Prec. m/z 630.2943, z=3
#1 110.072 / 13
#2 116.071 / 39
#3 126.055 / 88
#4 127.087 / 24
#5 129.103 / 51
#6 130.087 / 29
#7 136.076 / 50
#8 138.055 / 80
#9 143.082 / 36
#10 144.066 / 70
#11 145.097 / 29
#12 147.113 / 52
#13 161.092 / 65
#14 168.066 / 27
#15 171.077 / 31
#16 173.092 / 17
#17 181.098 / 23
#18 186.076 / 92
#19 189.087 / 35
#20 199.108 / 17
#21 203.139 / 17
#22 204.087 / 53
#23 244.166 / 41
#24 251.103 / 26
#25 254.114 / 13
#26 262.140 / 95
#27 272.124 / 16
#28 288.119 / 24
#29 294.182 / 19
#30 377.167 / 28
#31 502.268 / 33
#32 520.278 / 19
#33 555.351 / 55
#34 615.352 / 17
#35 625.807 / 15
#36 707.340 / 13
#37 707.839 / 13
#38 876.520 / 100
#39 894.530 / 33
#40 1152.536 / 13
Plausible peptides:
1) TSTADYSTFRVGPEN[Deamidated]DK | probable, 90%
Mass error: +6.6 ppm; Explained intensity: 34%; Bonds covered: 6 of 16; Protein match: Fibrinogen gamma chain (FGG, F6W2Y1); Location: 290-306; Taxon: Equus caballus; Precursor neutral mass: 1887.861 Da
Matched peaks: 147.113: y1, 262.140: y2, 377.167: y3, 625.807: y11 2+, 707.340: y12 2+, 189.087: b2, 129.103: y1-H2O, 130.087: y1-NH3, 171.077: b2-H2O, 272.124: b3-H2O, 161.092: a2, 288.119: internal-TAD, 136.076: imm(Y), 707.839: y12 2+ M+1

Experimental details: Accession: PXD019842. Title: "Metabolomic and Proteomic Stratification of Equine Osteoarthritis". Sample organism: Equus caballus. Conditions of this sample: material: synovial fluid; extract: ProteoMiner depleted. Digestion of the proteins employed trypsin. Acquired on Q Exactive.